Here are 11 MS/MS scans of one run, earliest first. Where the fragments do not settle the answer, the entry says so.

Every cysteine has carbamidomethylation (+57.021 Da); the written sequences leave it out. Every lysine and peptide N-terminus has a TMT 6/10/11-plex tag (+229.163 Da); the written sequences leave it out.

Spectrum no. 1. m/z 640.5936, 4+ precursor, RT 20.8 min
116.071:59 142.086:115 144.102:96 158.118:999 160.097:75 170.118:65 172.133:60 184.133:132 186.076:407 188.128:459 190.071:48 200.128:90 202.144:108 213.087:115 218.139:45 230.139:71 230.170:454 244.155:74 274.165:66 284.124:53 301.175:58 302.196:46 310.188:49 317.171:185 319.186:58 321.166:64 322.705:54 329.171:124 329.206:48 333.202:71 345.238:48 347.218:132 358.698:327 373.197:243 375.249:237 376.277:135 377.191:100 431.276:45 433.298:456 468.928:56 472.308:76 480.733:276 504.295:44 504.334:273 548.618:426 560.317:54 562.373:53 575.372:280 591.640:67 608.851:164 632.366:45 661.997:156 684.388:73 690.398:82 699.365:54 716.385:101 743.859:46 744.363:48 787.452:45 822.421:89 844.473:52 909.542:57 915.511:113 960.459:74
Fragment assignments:
376.277 y(1)
433.298 y(2)
504.334 y(3)
575.372 y(4)
690.398 y(5)
787.452 y(6)
844.473 y(7)
915.511 y(8)
716.385 b(4)
358.698 b(4)²⁺
960.459 b(6)
480.733 b(6)²⁺
822.421 b(10)²⁺
548.618 b(10)³⁺
661.997 b(14)³⁺
244.155 y(3)-NH3²⁺
699.365 b(4)-NH3
284.124 int(PDA)
684.388 int(DNKP)
230.170 tag ion
Peptide call: QRSDEDNKPDAGPDAAGK with an M+1 precursor - very high
Chemical formula: C98[13C]12H179N28[15N]3O38 | Intensity explained: 40% | Backbone bonds with an ion: 10 of 17 | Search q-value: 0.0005 | Precursor neutral mass: 2558.345 Da (M+1 peak)

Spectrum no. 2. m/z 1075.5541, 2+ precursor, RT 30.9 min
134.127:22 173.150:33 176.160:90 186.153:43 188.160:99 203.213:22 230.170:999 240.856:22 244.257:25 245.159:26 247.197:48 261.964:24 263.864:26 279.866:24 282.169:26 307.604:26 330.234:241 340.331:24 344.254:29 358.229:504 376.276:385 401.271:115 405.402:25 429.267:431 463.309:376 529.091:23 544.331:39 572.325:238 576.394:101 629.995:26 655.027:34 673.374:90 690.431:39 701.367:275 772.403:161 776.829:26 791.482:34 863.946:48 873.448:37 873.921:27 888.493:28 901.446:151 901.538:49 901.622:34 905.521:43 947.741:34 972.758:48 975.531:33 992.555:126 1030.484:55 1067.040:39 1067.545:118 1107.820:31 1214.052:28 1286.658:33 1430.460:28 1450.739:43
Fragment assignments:
376.276 y(1)
463.309 y(2)
576.394 y(3)
690.431 y(4)
791.482 y(5)
905.521 y(6)
992.555 y(7)
358.229 b(1)
429.267 b(2)
572.325 b(3)
701.367 b(4)
772.403 b(5)
901.446 b(6)
1030.484 b(7)
888.493 y(6)-NH3
975.531 y(7)-NH3
330.234 a(1)
401.271 a(2)
544.331 a(3)
673.374 a(4)
873.448 a(6)
1067.040 precursor-NH3²⁺
230.170 tag ion
Peptide call: QAE[+14.0157]EAEEQSNTNLSK - high
Chemical formula: C83[13C]8H150N22[15N]2O35 | Intensity explained: 78% | Backbone bonds with an ion: 14 of 14 | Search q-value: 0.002 | Precursor neutral mass: 2149.094 Da

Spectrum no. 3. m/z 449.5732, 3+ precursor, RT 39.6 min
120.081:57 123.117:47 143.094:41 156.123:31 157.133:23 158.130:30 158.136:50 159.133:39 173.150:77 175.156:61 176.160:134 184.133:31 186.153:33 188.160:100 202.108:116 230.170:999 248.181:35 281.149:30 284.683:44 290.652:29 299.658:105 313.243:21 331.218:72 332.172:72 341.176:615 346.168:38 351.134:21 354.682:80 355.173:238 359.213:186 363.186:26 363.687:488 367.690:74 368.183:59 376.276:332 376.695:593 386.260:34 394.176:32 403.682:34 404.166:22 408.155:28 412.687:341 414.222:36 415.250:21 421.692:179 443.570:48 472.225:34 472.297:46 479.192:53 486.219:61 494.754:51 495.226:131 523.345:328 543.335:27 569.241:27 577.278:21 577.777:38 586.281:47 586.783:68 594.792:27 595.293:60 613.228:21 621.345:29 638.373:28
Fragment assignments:
376.276 y(1)
523.345 y(2)
494.754 y(6)²⁺
359.213 b(1)
472.297 b(2)
543.335 b(3)
394.176 y(4)-NH3²⁺
331.218 a(1)
443.570 precursor-H2O³⁺
120.081 Imm-F
230.170 tag ion
Peptide call: EIAQDFK, carrying a calcium ion in place of two protons (+37.947 Da) at an undetermined site - high
Precursor neutral mass: 1345.698 Da

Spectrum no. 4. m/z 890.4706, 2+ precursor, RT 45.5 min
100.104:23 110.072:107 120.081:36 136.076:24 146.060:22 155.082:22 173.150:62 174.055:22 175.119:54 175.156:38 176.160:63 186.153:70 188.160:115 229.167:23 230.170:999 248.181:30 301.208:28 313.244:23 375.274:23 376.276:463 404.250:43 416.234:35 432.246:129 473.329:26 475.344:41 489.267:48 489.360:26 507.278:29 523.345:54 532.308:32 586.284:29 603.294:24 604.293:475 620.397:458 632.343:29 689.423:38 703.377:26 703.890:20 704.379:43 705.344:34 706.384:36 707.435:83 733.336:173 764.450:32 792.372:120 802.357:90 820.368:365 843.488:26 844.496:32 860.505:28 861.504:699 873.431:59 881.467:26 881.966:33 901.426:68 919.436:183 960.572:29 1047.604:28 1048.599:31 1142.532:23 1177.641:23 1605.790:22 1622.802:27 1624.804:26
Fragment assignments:
376.276 y(1)
523.345 y(2)
620.397 y(3)
707.435 y(4)
764.450 y(5)
861.504 y(6)
960.572 y(7)
1047.604 y(8)
432.246 b(1)
489.267 b(2)
604.293 b(3)
733.336 b(4)
820.368 b(5)
919.436 b(6)
689.423 y(4)-H2O
843.488 y(6)-H2O
586.284 b(3)-H2O
802.357 b(5)-H2O
901.426 b(6)-H2O
1142.532 b(9)-H2O
404.250 a(1)
705.344 a(4)
792.372 a(5)
881.467 precursor-H2O²⁺
155.082 int(PG)
120.081 Imm-F
230.170 tag ion
881.966 precursor-H2O²⁺ 13C
1048.599 y(8) 13C
Peptide call: W[+15.9949]GDESVPGSPFK - high
Chemical formula: C76[13C]8H124N16[15N]2O24 | Intensity explained: 79% | Backbone bonds with an ion: 11 of 11 | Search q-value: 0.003 | Precursor neutral mass: 1778.927 Da

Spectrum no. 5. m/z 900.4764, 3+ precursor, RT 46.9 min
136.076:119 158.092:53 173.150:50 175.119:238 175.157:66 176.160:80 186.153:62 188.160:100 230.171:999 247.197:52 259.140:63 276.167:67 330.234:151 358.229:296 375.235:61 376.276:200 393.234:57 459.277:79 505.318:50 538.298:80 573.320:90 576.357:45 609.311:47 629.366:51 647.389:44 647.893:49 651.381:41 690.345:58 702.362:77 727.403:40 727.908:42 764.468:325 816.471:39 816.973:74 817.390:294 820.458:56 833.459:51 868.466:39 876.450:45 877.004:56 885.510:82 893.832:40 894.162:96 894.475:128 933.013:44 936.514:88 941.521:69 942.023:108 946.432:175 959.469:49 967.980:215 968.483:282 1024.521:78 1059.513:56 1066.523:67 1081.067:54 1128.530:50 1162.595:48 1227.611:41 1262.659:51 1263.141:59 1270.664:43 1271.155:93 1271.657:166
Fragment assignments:
175.119 y(1)
276.167 y(2)
375.235 y(3)
538.298 y(4)
651.381 y(5)
764.468 y(6)
936.514 y(8)
647.389 y(9)²⁺
727.403 y(10)²⁺
820.458 y(12)²⁺
877.004 y(13)²⁺
941.521 y(14)²⁺
358.229 b(1)
459.277 b(2)
573.320 b(3)
702.362 b(4)
817.390 b(5)
946.432 b(6)
1059.513 b(7)
967.980 b(13)²⁺
1024.521 b(14)²⁺
1081.067 b(15)²⁺
1162.595 b(16)²⁺
1262.659 b(18)²⁺
158.092 y(1)-NH3
259.140 y(2)-NH3
933.013 y(14)-NH3²⁺
1128.530 b(8)-H2O
1227.611 b(9)-H2O
959.469 b(13)-NH3²⁺
330.234 a(1)
894.475 precursor-NH3³⁺
690.345 int(CKGD)
136.076 Imm-Y
230.171 tag ion
647.893 y(9)²⁺ 13C
727.908 y(10)²⁺ 13C
942.023 y(14)²⁺ 13C
968.483 b(13)²⁺ 13C
Peptide call: QTNEDELSVCKGDIIYVTR with an M+1 precursor - very high
Chemical formula: C110[13C]8H194N28[15N]2O39S | Intensity explained: 74% | Backbone bonds with an ion: 16 of 18 | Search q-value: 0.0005 | Precursor neutral mass: 2698.407 Da (M+1 peak)

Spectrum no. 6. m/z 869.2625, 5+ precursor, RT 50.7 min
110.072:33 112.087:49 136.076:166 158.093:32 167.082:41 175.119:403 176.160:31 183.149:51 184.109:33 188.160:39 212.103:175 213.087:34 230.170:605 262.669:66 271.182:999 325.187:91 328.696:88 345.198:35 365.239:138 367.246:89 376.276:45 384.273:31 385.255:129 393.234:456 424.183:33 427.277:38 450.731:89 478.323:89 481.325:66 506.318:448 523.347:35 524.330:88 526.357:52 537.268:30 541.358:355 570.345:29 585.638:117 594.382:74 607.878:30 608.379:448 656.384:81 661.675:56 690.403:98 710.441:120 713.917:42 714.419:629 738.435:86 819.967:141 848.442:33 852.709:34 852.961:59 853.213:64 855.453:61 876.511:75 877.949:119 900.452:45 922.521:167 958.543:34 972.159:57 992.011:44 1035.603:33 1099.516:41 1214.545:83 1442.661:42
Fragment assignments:
175.119 y(1)
541.358 y(4)
271.182 y(4)²⁺
656.384 y(5)
328.696 y(5)²⁺
900.452 y(7)
450.731 y(7)²⁺
877.949 y(15)²⁺
585.638 y(15)³⁺
992.011 y(17)²⁺
661.675 y(17)³⁺
393.234 b(1)
506.318 b(2)
690.403 b(4)
608.379 b(7)²⁺
714.419 b(9)²⁺
819.967 b(11)²⁺
876.511 b(12)²⁺
158.093 y(1)-NH3
427.277 y(3)-NH3
523.347 y(4)-H2O
524.330 y(4)-NH3
262.669 y(4)-NH3²⁺
365.239 a(1)
478.323 a(2)
184.109 int(PN-CO)
212.103 int(PN)
213.087 int(PD)
325.187 int(PNL)
367.246 int(PLR)
424.183 int(PDPN)
526.357 int(PAK)
537.268 int(PDPNL)
570.345 int(KPD)
710.441 int(PSPAK)
738.435 int(PAKPD)
112.087 Imm-R-NH3
136.076 Imm-Y
230.170 tag ion
Peptide call: YLPSPAKPDPNLYNTLDLN[+0.9840]GGKGGPGDEDDPLRR with an M+2 precursor - high
Chemical formula: C183[13C]12H306N47[15N]3O61 | Intensity explained: 83% | Backbone bonds with an ion: 13 of 33 | Precursor neutral mass: 4341.276 Da (M+2 peak)

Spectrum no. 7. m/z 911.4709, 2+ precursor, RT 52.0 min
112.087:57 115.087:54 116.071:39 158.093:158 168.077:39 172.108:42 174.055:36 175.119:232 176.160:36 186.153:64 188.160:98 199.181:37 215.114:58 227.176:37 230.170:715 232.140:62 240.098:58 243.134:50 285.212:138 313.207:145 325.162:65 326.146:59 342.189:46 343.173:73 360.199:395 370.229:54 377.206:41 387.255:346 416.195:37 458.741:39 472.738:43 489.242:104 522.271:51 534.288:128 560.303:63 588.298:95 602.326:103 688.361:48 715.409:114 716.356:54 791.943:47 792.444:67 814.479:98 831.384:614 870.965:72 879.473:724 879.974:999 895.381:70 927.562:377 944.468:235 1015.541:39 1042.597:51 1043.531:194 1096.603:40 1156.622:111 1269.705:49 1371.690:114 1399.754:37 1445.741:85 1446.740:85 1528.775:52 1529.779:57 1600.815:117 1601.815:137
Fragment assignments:
175.119 y(1)
232.140 y(2)
360.199 y(3)
489.242 y(4)
602.326 y(5)
715.409 y(6)
814.479 y(7)
927.562 y(8)
1042.597 y(9)
1445.741 y(12)
377.206 b(1)
895.381 b(5)
158.093 y(1)-NH3
215.114 y(2)-NH3
342.189 y(3)-H2O
343.173 y(3)-NH3
1371.690 y(11)-NH3
370.229 b(2)-CH4SO
588.298 b(3)-CH4SO
716.356 b(4)-CH4SO
831.384 b(5)-CH4SO
944.468 b(6)-CH4SO
1043.531 b(7)-CH4SO
1156.622 b(8)-CH4SO
1269.705 b(9)-CH4SO
879.473 precursor-CH4SO²⁺
112.087 Imm-R-NH3
230.170 tag ion
879.974 precursor-CH4SO²⁺ 13C
1446.740 y(12) 13C
Peptide call: M[+15.9949]GW[+31.9898]QDIVLLEQGR - high
Chemical formula: C76[13C]4H129N20[15N]O25S | Intensity explained: 72% | Backbone bonds with an ion: 10 of 12 | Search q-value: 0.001 | Precursor neutral mass: 1820.927 Da

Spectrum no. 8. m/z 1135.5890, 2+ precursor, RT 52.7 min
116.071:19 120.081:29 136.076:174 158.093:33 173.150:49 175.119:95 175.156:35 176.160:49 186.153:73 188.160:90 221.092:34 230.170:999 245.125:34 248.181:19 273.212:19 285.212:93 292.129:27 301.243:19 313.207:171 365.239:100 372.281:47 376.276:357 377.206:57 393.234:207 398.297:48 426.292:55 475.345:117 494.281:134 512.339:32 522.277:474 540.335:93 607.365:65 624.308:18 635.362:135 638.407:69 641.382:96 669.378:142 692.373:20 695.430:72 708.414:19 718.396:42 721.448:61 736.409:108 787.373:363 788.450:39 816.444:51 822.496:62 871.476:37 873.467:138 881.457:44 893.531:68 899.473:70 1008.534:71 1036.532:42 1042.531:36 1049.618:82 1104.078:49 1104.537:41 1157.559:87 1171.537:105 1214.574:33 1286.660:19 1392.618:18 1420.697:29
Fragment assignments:
376.276 y(1)
475.345 y(2)
638.407 y(3)
393.234 b(1)
522.277 b(2)
635.362 b(3)
736.409 b(4)
899.473 b(5)
1042.531 b(6)
1157.559 b(7)
1214.574 b(8)
721.448 y(4)-CH4SO
822.496 y(5)-CH4SO
893.531 y(6)-CH4SO
1049.618 y(8)-CH4SO
718.396 b(4)-H2O
881.457 b(5)-H2O
365.239 a(1)
494.281 a(2)
607.365 a(3)
708.414 a(4)
871.476 a(5)
136.076 Imm-Y
230.170 tag ion
Peptide call: YEITYE[+14.0157]DGVATM[+15.9949]YVK - high
Chemical formula: C98[13C]8H162N18[15N]2O32S | Intensity explained: 59% | Backbone bonds with an ion: 11 of 14 | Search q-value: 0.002 | Precursor neutral mass: 2269.163 Da

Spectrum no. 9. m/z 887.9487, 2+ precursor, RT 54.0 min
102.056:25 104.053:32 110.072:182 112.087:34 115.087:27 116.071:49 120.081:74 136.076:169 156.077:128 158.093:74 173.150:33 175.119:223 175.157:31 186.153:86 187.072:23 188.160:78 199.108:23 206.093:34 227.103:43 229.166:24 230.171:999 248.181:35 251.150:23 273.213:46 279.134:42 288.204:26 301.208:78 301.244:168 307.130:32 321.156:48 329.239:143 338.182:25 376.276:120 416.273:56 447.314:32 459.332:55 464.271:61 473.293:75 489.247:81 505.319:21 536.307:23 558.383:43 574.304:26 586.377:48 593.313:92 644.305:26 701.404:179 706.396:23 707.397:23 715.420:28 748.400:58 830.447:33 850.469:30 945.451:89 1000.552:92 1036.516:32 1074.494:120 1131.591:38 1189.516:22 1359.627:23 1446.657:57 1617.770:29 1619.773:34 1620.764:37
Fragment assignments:
175.119 y(1)
338.182 y(2)
644.305 y(4)
945.451 y(7)
1074.494 y(8)
1189.516 y(9)
1359.627 y(11)
1446.657 y(12)
329.239 b(1)
416.273 b(2)
473.293 b(3)
586.377 b(4)
701.404 b(5)
830.447 b(6)
1000.552 b(8)
1131.591 b(9)
158.093 y(1)-NH3
321.156 y(2)-NH3
301.244 a(1)
558.383 a(4)
102.056 Imm-E
104.053 Imm-M
112.087 Imm-R-NH3
136.076 Imm-Y
230.171 tag ion
Peptide call: VSGLDEGLMYE[+14.0157]YR - high
Chemical formula: C76[13C]4H124N17[15N]O25S | Intensity explained: 60% | Backbone bonds with an ion: 10 of 12 | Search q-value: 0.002 | Precursor neutral mass: 1773.883 Da

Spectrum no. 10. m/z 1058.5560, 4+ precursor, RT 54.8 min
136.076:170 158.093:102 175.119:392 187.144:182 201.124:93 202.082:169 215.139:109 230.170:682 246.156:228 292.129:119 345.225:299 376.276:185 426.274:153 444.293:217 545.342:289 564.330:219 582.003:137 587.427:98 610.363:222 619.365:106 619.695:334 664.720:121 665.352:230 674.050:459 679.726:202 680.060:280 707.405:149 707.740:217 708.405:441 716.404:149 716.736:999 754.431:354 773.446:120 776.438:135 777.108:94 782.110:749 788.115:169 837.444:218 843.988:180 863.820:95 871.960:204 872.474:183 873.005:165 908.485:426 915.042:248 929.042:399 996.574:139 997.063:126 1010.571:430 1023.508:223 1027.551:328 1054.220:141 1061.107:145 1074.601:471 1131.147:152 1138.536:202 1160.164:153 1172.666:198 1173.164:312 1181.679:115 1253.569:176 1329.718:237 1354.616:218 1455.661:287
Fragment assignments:
175.119 y(1)
246.156 y(2)
345.225 y(3)
444.293 y(4)
545.342 y(5)
708.405 y(6)
837.444 y(7)
908.485 y(8)
1023.508 y(9)
1138.536 y(10)
1253.569 y(11)
1354.616 y(12)
1455.661 y(13)
587.427 b(1)
426.274 b(3)²⁺
564.330 b(5)²⁺
1329.718 b(7)
665.352 b(7)²⁺
843.988 b(8)²⁺
582.003 b(9)³⁺
929.042 b(10)²⁺
619.695 b(10)³⁺
1010.571 b(11)²⁺
674.050 b(11)³⁺
1074.601 b(12)²⁺
716.736 b(12)³⁺
1131.147 b(13)²⁺
754.431 b(13)³⁺
788.115 b(14)³⁺
158.093 y(1)-NH3
1172.666 b(14)-H2O²⁺
1173.164 b(14)-NH3²⁺
187.144 int(LT-CO)
201.124 int(VT)
215.139 int(LT)
292.129 int(YQ)
136.076 Imm-Y
230.170 tag ion
Peptide call: KYTFESDKGLYQLTIN[+0.9840]SVTTDDDAEYTVVAR - low / KYTFESDKGLYQLTINSVTTDDDAEYTVVAR with an M+1 precursor - very low
Precursor neutral mass: 4230.195 Da

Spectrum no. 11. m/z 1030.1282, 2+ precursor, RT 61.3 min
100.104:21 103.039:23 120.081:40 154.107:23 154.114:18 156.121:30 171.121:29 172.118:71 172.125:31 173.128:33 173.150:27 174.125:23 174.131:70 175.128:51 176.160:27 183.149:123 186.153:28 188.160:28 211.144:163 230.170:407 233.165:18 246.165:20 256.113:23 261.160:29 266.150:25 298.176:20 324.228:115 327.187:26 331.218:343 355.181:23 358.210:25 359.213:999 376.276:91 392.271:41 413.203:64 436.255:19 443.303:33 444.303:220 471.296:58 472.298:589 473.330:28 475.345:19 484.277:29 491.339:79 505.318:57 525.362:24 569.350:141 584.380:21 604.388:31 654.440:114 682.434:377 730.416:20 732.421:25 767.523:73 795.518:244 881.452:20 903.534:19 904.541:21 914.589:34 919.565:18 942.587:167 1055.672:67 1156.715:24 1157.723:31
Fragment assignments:
376.276 y(1)
475.345 y(2)
903.534 y(6)
359.213 b(1)
472.298 b(2)
569.350 b(3)
682.434 b(4)
795.518 b(5)
942.587 b(6)
1055.672 b(7)
1156.715 b(8)
331.218 a(1)
444.303 a(2)
654.440 a(4)
767.523 a(5)
914.589 a(6)
183.149 int(LP-CO)
211.144 int(LP)
233.165 int(IF-CO)
261.160 int(IF)
324.228 int(LPL)
471.296 int(PLIF)
584.380 int(PLIFI)
120.081 Imm-F
230.170 tag ion
904.541 y(6) 13C
1157.723 b(8) 13C
Peptide call: ELPLIFITP[+15.9949]LSDVK - low
Precursor neutral mass: 2058.242 Da

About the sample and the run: The sample originates from Mus musculus. The sample: strain: C57BL/6 background; material: tibialis anterior muscle; health: mixed: healthy and Duchenne muscular dystrophy models; time: 16 weeks of age; multiplexed genotypes: wild type, mdx, mdx52 (3 mice each); fraction: IEF fraction 36. Digested with trypsin. Fragmentation was carried out by HCD, with Q Exactive as the instrument.